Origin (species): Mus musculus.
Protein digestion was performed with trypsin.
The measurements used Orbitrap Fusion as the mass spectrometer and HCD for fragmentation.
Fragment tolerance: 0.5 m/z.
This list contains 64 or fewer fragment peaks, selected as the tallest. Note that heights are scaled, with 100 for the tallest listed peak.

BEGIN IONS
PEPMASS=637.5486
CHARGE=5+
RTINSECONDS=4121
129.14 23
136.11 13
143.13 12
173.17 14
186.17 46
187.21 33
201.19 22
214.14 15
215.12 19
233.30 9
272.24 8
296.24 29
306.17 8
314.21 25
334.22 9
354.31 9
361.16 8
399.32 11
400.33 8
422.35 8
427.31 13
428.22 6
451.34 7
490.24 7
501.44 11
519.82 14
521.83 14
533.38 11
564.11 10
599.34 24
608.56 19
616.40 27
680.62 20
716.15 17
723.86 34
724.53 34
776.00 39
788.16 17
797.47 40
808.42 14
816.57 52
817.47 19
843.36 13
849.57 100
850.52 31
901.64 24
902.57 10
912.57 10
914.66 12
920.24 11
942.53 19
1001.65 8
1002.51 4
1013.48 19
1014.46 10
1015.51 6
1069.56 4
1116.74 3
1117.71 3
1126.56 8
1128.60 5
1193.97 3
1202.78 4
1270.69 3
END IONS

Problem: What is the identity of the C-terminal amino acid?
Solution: Residue: lysine (K).

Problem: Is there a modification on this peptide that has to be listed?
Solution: No modification to report.

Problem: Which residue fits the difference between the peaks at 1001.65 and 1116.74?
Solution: A residue mass of 115.03, that of aspartate (D), matches the observed gap of 115.09.

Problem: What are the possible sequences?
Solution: ISILPQKPYNDIGIGQSQDDSIVGLRQTK (firm, 99%)

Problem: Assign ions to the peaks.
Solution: y1-18 at 129.14; Y immonium at 136.11; a2 at 173.17; b2 at 201.19; b3-18 at 296.24; b3 at 314.21; a4 at 399.32; b4 at 427.31; y9(2+) at 501.44; y11(2+) at 616.40; y12(2+) at 680.62; y13(2+) at 723.86; y14(2+) at 788.16; y15(2+) at 816.57; a8 at 849.57; y17(2+) at 901.64; y8 at 914.66; y9 at 1001.65; y9 iso1 at 1002.51; b28(3+) at 1013.48; y10 at 1116.74; b21-18(2+) or a10 at 1126.56; y22(2+) at 1202.78

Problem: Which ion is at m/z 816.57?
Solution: m/z 816.57 represents y15(2+), namely the last 15 residues (GQSQDDSIVGLRQTK), charge 2+.

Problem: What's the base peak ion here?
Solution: The ion a8 gives the peak at m/z 849.57; it corresponds to the first 8 residues (ISILPQKP), charge 1+, minus CO.

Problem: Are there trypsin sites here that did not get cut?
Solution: Number missed: 1, directly after R26.